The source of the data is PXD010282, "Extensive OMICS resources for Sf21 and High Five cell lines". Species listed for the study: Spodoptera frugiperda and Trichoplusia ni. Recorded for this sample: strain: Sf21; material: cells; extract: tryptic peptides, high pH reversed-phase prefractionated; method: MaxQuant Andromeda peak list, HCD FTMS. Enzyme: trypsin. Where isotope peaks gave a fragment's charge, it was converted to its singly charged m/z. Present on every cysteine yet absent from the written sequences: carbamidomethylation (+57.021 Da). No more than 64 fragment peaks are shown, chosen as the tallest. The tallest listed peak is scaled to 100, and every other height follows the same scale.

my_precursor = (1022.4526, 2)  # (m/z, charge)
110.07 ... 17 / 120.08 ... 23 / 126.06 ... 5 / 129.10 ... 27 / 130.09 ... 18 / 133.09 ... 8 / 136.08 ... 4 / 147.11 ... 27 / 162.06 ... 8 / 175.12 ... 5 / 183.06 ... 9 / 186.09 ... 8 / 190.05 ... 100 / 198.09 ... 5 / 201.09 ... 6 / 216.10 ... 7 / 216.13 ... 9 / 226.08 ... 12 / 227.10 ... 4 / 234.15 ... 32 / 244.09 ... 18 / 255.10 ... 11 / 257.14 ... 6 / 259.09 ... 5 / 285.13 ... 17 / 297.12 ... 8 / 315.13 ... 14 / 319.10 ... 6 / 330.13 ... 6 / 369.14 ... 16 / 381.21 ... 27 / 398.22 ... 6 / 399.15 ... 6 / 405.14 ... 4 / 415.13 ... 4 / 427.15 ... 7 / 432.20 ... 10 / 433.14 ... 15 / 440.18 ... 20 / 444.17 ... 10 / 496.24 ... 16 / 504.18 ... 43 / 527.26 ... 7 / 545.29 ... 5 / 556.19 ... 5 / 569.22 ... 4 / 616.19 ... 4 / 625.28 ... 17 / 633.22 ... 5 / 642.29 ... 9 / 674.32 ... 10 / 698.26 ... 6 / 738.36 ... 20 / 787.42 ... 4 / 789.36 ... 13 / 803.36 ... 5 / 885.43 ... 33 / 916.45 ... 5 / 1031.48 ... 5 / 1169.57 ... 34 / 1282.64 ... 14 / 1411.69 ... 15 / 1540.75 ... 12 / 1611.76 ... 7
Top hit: (ac)-M(ox)ENAEEIFHFLEDFSK
Confidence in the match: 0.99
Calculated monoisotopic mass: 2042.8932 Da
Mass error: -1.2 ppm
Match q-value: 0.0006
Observed mass: 2042.891 Da
Ion assignments:
| m/z | ion |
|---|---|
| 190.05 | b1 |
| 504.18 | b4 |
| 1169.57 | y9 |
| 885.43 | y7 |
| 234.15 | y2 |
| 129.10 | y1-H2O |
| 381.21 | y3 |
| 147.11 | y1 |
| 120.08 | imm(F) |
| 738.36 | y6 |
| 440.18 | b4-CH4SO |
| 244.09 | EN internal |
| 130.09 | y1-NH3 |
| 285.13 | FH internal |
| 110.07 | imm(H) |
| 625.28 | y5 |
| 496.24 | y4 |
| 369.14 | b3-CH4SO |
| 433.14 | b3 |
| 1411.69 | y11 |
| 315.13 | ENA internal |
| 1282.64 | y10 |
| 226.08 | EN-H2O internal |
| 255.10 | b2-CH4SO |
| 444.17 | ENAE internal |
| 432.20 | FHF internal |
| 216.13 | y2-H2O |
| 162.06 | a1 |
| 297.12 | ENA-H2O internal |
| 186.09 | NA internal |
| 216.10 | EN-CO internal |
| 527.26 | EIFH internal |
| 1611.76 | y13 |
| 398.22 | IFH internal |
| 201.09 | AE internal |
| 330.13 | AEE internal |
| 319.10 | b2 |
| 698.26 | b6-CH4SO |
| 257.14 | FH-CO internal |
| 259.09 | EE internal |
| 633.22 | b5 |
| 545.29 | IFHF internal |
| 616.19 | b5-NH3 |
| 405.14 | a3 |
| 415.13 | b3-H2O |
| 569.22 | b5-CH4SO |